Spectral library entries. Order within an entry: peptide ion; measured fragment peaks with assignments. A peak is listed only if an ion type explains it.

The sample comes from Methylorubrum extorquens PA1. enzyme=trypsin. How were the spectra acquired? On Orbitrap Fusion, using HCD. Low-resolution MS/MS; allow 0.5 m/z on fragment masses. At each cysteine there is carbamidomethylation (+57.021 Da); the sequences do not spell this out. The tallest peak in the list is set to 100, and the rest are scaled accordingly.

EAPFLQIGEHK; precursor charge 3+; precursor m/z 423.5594
* 110.28 -> 17 [immonium H]
* 120.21 -> 59 [immonium F]
* 129.20 -> 23 [y1-H2O]
* 147.23 -> 30 [y1]
* 173.20 -> 100 [a2]
* 183.11 -> 30 [b2-H2O]
* 280.10 -> 23 [b3-H2O or b5^2+]
* 284.13 -> 27 [y2]
* 412.80 -> 31 [y7^2+]
* 452.26 -> 12 [y4-H2O]
* 470.29 -> 78 [y4]
* 486.37 -> 31 [y8^2+]
* 583.49 -> 42 [y5]
* 711.47 -> 14 [y6]
* 824.64 -> 15 [y7]
P(correct): 99%